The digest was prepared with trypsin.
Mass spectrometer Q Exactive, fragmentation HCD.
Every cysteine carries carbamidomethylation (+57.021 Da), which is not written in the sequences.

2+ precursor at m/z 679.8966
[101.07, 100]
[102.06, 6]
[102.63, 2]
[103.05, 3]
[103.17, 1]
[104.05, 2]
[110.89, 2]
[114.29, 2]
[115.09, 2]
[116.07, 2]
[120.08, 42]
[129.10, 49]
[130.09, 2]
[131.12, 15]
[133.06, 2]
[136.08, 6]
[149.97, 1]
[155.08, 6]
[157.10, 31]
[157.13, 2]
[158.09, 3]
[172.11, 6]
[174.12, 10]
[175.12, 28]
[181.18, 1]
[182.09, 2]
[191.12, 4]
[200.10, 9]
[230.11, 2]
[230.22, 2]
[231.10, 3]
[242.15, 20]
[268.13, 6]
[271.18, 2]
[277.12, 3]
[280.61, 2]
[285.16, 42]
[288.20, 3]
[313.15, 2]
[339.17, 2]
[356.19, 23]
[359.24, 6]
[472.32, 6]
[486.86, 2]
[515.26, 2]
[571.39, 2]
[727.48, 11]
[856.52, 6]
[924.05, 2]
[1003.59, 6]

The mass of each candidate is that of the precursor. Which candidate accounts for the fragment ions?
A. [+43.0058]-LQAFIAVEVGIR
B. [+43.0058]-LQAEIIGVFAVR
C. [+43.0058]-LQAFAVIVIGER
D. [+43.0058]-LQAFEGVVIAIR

Option D, [+43.0058]-LQAFEGVVIAIR. Number of matched b and y ions: 7 for A, 5 for B, 6 for C and 11 for D.

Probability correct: 90%
Assigned peaks: y1 175.12; y2 288.20; y3 359.24; y4 472.32; y5 571.39; y7 727.48; y8 856.52; y9 1003.59; b1 157.10; b2 285.16; b3 356.19; y1-NH3 158.09; y2-NH3 271.18; b2-NH3 268.13; b3-NH3 339.17; a1 129.10; int. QA-CO 172.11; int. QA 200.10; int. FE 277.12; immonium Q 101.07; immonium E 102.06; immonium F 120.08